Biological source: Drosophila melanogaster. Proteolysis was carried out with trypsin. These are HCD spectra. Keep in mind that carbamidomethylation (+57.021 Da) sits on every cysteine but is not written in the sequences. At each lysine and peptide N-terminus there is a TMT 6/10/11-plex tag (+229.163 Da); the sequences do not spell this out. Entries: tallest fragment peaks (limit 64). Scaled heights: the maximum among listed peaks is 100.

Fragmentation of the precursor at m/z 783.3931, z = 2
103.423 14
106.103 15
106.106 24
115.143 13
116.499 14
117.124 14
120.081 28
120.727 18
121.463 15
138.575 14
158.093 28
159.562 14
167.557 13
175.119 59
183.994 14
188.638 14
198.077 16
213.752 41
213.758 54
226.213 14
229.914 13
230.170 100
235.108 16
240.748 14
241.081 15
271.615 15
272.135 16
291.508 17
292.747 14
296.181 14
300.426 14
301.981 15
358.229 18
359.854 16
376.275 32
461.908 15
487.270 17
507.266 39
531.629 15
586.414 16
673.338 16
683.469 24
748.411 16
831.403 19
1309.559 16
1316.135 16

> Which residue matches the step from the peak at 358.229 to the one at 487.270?
A residue mass of 129.043, that of glutamate (E), matches the observed gap of 129.041.

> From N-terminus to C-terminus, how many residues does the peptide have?
The peptide is 12 residues long.

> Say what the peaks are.
230.170  tag ion
175.119  y1
507.266  y4
120.081  immonium F
158.093  y1-NH3
831.403  b6
358.229  b1
487.270  b2
673.338  b4
272.135  y2-NH3

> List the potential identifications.
QEGESAIDFANR
Est. probability: 0.99

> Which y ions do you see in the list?
y1 and y4.